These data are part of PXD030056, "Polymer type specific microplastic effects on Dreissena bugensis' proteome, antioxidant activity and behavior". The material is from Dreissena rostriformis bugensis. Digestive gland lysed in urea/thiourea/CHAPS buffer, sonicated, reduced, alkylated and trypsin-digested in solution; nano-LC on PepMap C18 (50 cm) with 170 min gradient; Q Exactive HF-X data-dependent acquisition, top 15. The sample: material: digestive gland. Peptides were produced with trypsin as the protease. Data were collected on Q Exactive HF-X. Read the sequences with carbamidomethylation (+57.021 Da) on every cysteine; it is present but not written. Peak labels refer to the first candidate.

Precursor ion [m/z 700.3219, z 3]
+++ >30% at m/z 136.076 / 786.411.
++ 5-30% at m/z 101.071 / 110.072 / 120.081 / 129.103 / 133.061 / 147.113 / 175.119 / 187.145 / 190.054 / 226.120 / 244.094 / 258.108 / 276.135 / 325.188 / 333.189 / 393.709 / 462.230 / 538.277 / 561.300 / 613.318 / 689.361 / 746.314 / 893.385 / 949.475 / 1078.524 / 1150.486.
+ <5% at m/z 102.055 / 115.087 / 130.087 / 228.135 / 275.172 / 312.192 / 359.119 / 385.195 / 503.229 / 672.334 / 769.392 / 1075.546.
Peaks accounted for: y1 +R 175.12, y3 +SA 333.19, y4 +E 462.23, y5 +V 561.30, y6 +Q 689.36, y7 +P 786.41, y7²⁺ 393.71, y8 +Y 949.48, y9 +E 1078.52, b2 +DQ 244.09, b3 +D 359.12, b7 746.31, b8 +F 893.39, b10 +QE 1150.49, y6-NH3 672.33, y7-NH3 769.39, y7-NH3²⁺ 385.20, int(PQ) 226.12, int(QV) 228.14, int(QE) 258.11, int(FQ) 276.14, int(PQV) 325.19, int(QDKM) 503.23, imm. Q 101.07, imm. E 102.06, imm. F 120.08, imm. Y 136.08
Best hit: DQDKMGAFQEYPQVESAR (very strong)
PTMs: none | Monoisotopic mass: 2097.9426 Da | Share of listed intensity explained: 82% | Precursor neutral mass: 2097.944 Da